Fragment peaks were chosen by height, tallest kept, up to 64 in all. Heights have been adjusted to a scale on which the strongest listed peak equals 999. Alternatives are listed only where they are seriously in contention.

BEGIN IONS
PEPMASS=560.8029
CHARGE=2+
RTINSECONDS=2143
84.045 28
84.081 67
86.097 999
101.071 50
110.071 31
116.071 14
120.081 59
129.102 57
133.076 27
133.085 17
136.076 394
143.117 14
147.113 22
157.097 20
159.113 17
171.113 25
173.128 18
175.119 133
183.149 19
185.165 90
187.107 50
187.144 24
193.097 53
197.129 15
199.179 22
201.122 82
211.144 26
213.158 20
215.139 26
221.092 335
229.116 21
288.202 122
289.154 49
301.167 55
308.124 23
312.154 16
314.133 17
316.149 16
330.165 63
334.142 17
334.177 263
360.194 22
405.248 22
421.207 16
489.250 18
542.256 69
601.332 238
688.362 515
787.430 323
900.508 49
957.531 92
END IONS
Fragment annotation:
imm. E-18: 84.045
imm. L/I: 86.097
imm. Y: 136.076
int GL-28: 143.117
int VS-28: 159.113
int GL: 171.113
y1: 175.119
int LV-28: 185.165
int VS: 187.107
a2: 193.097
int LV: 213.158
b2: 221.092
y2: 288.202
y5^2: 301.167
int SEL-18: 312.154
int PSE: 314.133
int SEL: 330.165
b3: 334.177
y5: 601.332
y6: 688.362
y7: 787.430
y8: 900.508
y9: 957.531
Shortlist:
1) YGLVSPSELR (99%)
PTMs: none | Calculated monoisotopic mass: 1119.5924 Da | Mass error: -1.0 ppm | Matched intensity: 82% | Taxon: Caulobacter vibrioides | Observed mass: 1119.591 Da

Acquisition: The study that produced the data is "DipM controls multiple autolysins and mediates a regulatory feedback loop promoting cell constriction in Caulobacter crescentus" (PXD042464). The sample derives from Caulobacter vibrioides. Conditions of this sample: strain: NA1000 derivative; material: cells; extract: anti-FLAG co-immunoprecipitation after formaldehyde crosslinking. Proteins were digested with trypsin. Spectra from Q Exactive Plus, fragmentation method HCD.